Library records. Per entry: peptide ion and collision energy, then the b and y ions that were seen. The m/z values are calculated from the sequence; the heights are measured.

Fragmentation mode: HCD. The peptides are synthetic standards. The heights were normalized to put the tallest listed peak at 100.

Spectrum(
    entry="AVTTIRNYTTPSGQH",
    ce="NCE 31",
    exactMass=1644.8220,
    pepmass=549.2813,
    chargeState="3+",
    peaks={156.077: (47, "y1"), 171.113: (35, "b2"), 263.124: (31, "y5^2+"), 272.160: (6, "b3"), 284.135: (2, "y2"), 313.648: (5, "y6^2+"), 341.157: (8, "y3"), 428.189: (11, "y4"), 525.242: (69, "y5"), 580.776: (4, "y10^2+"), 626.289: (16, "y6"), 637.318: (9, "y11^2+"), 642.393: (1, "b6"), 687.842: (20, "y12^2+"), 727.337: (5, "y7"), 738.365: (100, "y13^2+"), 745.884: (2, "b14^2+"), 756.436: (3, "b7"), 787.900: (2, "y14^2+"), 890.400: (1, "y8"), 919.500: (3, "b8"), 1004.443: (1, "y9"), 1020.547: (3, "b9"), 1121.595: (4, "b10")}
)

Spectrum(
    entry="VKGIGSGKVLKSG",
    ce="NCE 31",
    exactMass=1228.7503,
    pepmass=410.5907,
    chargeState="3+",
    peaks={163.071: (46, "y2"), 228.171: (14, "b2"), 252.163: (4, "y5^2+"), 285.192: (5, "b3"), 291.166: (38, "y3"), 316.211: (4, "y6^2+"), 344.721: (5, "y7^2+"), 364.227: (4, "b8^2+"), 388.237: (9, "y8^2+"), 398.276: (5, "b4"), 404.250: (26, "y4"), 416.748: (42, "y9^2+"), 473.290: (12, "y10^2+"), 501.801: (100, "y11^2+"), 503.319: (22, "y5"), 534.350: (2, "b11^2+"), 542.330: (32, "b6"), 565.848: (72, "y12^2+"), 599.351: (15, "b7"), 631.414: (2, "y6"), 688.435: (7, "y7"), 727.446: (7, "b8"), 775.467: (7, "y8"), 832.489: (51, "y9"), 945.573: (1, "y10"), 1002.594: (5, "y11")}
)

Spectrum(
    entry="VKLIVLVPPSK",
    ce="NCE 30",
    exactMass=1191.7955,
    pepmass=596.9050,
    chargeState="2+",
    peaks={147.113: (8, "y1"), 228.171: (27, "b2"), 331.198: (5, "y3"), 341.255: (15, "b3"), 428.250: (100, "y4"), 454.339: (9, "b4"), 527.319: (13, "y5"), 547.371: (13, "y10^2+"), 553.407: (7, "b5"), 640.403: (14, "y6"), 666.491: (8, "b6"), 739.471: (30, "y7"), 765.560: (12, "b7"), 852.555: (24, "y8"), 965.639: (41, "y9")}
)

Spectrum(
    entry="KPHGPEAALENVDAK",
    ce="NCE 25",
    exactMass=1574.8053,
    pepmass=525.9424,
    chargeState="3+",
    peaks={147.113: (5, "y1"), 218.150: (20, "y2"), 226.155: (18, "b2"), 323.669: (11, "b6^2+"), 333.177: (10, "y3"), 338.169: (2, "y6^2+"), 359.188: (31, "b7^2+"), 363.214: (5, "b3"), 394.711: (100, "y7^2+"), 420.235: (2, "b4"), 430.230: (6, "y8^2+"), 432.245: (6, "y4"), 451.248: (53, "b9^2+"), 515.769: (24, "b10^2+"), 546.288: (36, "y5"), 572.791: (7, "b11^2+"), 607.307: (3, "y12^2+"), 622.325: (5, "b12^2+"), 646.331: (6, "b6"), 675.331: (82, "y6"), 675.836: (23, "y13^2+"), 679.839: (13, "b13^2+"), 715.357: (4, "b14^2+"), 717.368: (18, "b7"), 724.362: (3, "y14^2+"), 788.415: (89, "y7"), 859.452: (14, "y8"), 901.489: (9, "b9"), 930.489: (7, "y9"), 1030.532: (2, "b10")}
)

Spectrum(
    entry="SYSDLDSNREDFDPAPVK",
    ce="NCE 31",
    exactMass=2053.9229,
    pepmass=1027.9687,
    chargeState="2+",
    peaks={147.113: (23, "y1"), 246.181: (8, "y2"), 251.103: (6, "b2"), 338.135: (1, "b3"), 343.234: (96, "y3"), 414.271: (12, "y4"), 453.162: (4, "b4"), 511.324: (100, "y5"), 566.246: (1, "b5"), 626.351: (2, "y6"), 687.836: (8, "y12^2+"), 772.810: (2, "b13^2+"), 773.419: (4, "y7"), 801.892: (7, "y14^2+"), 856.855: (2, "b15^2+"), 859.405: (2, "y15^2+"), 984.453: (2, "y17^2+"), 1167.491: (2, "b10"), 1282.518: (15, "b11"), 1374.665: (2, "y12"), 1429.587: (4, "b12"), 1489.692: (2, "y13"), 1544.614: (84, "b13"), 1641.666: (2, "b14"), 1712.703: (17, "b15")}
)

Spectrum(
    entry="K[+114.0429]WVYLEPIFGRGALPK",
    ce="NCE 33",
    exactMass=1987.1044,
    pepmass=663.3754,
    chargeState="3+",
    peaks={147.113: (10, "y1"), 244.166: (75, "y2"), 357.250: (5, "y3"), 423.253: (4, "y8^2+"), 429.224: (20, "b2"), 467.245: (3, "b6^2+"), 485.308: (2, "y5"), 528.322: (72, "y10^2+"), 592.843: (17, "y11^2+"), 649.385: (13, "y12^2+"), 691.356: (16, "b4"), 698.431: (16, "y7"), 730.917: (51, "y13^2+"), 780.451: (47, "y14^2+"), 804.440: (15, "b5"), 816.438: (7, "b13^2+"), 845.499: (35, "y8"), 872.980: (5, "b14^2+"), 873.490: (24, "y15^2+"), 933.483: (19, "b6"), 958.583: (10, "y9"), 1055.636: (100, "y10"), 1184.679: (17, "y11"), 1297.763: (11, "y12"), 1460.826: (4, "y13"), 1503.811: (3, "b11")}
)

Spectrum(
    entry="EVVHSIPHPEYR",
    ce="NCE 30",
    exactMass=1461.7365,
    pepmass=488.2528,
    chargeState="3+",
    peaks={175.119: (4, "y1"), 229.118: (20, "b2"), 282.642: (52, "y4^2+"), 338.182: (30, "y2"), 351.172: (5, "y5^2+"), 399.698: (28, "y6^2+"), 450.240: (4, "b8^2+"), 456.240: (3, "y7^2+"), 465.246: (4, "b4"), 467.225: (9, "y3"), 499.756: (14, "y8^2+"), 552.278: (4, "b5"), 564.278: (100, "y4"), 568.286: (32, "y9^2+"), 617.820: (9, "y10^2+"), 665.362: (9, "b6"), 701.337: (7, "y5"), 762.414: (5, "b7"), 798.389: (44, "y6"), 899.473: (2, "b8"), 911.473: (6, "y7"), 998.505: (14, "y8")}
)

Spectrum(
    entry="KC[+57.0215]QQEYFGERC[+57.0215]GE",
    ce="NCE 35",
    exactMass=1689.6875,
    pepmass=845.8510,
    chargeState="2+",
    peaks={148.060: (6, "y1"), 289.133: (32, "b2"), 365.113: (12, "y3"), 417.191: (8, "b3"), 521.214: (41, "y4"), 650.256: (13, "y5"), 674.293: (9, "b5"), 707.278: (100, "y6"), 837.356: (36, "b6"), 854.346: (90, "y7"), 1017.409: (94, "y8"), 1146.452: (72, "y9"), 1274.511: (44, "y10"), 1402.569: (37, "y11"), 1562.600: (19, "y12")}
)

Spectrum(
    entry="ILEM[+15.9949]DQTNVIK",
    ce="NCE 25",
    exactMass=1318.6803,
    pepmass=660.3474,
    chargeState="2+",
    peaks={147.113: (34, "y1"), 227.175: (76, "b2"), 260.197: (36, "y2"), 356.218: (18, "b3"), 359.265: (9, "y3"), 473.308: (15, "y4"), 482.742: (10, "y8^2+"), 503.253: (8, "b4"), 547.263: (62, "y9^2+"), 574.356: (21, "y5"), 603.805: (73, "y10^2+"), 618.280: (7, "b5"), 702.414: (14, "y6"), 746.339: (4, "b6"), 817.441: (33, "y7"), 847.387: (3, "b7"), 961.430: (4, "b8"), 964.477: (47, "y8"), 1060.498: (16, "b9"), 1093.519: (100, "y9"), 1173.582: (7, "b10"), 1206.604: (13, "y10")}
)